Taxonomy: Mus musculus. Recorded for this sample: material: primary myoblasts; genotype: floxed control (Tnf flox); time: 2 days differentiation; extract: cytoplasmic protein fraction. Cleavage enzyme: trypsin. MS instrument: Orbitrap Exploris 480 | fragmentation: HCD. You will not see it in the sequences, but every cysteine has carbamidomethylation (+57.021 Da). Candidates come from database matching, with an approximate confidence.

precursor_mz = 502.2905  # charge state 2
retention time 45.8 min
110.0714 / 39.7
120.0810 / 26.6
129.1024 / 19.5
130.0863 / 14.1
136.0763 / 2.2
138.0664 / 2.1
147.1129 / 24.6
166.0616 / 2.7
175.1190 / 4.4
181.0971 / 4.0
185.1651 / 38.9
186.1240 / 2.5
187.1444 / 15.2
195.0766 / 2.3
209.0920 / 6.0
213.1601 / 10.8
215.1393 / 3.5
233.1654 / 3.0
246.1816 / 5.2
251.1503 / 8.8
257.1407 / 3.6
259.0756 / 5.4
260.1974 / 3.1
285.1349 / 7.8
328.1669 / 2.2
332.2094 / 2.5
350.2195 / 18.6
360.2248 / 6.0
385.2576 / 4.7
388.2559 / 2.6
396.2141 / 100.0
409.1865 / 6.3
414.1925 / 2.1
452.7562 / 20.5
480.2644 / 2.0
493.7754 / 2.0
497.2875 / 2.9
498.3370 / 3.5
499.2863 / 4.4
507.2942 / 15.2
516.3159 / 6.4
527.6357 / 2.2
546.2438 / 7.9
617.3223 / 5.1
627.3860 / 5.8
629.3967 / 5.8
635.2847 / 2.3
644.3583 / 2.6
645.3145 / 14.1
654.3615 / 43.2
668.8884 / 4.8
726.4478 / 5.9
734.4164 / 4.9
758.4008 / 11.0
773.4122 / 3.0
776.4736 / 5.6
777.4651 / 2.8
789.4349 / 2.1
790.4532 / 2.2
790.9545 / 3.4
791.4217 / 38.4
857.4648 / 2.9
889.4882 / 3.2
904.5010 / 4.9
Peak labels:
y1+ +K	147.1129
y2+ +V	246.1816
y3+ +N	360.2248
y4+ +F	507.2942
y5+ +F	654.3615
y6+ +H	791.4217
y6++	396.2141
y7+ +L	904.5010
y7++	452.7562
b2+ +VL	213.1601
b3+ +H	350.2195
b4+ +F	497.2875
b5+ +F	644.3583
b6+ +N	758.4008
b7+ +V	857.4648
y1-H2O+	129.1024
y1-NH3+	130.0863
b3-H2O+	332.2094
a2+	185.1651
parent-NH3++	493.7754
LH internal	251.1503
HF-CO internal	257.1407
HF internal	285.1349
FFN internal	409.1865
HFFN internal	546.2438
immonium H	110.0714
immonium F	120.0810
Proposed sequence: VLHFFNVK (prob. 0.99)
Modifications: none
Theoretical neutral mass: 1002.5651 Da
Precursor mass error: +1.4 ppm
Cleavages seen: 7 of 7
Source protein: SEC24 homolog D, COPII coat complex component (Sec24d, Q6NXL1)
Location: 493-500
Organism: Mus musculus
Stretches of unproven order: none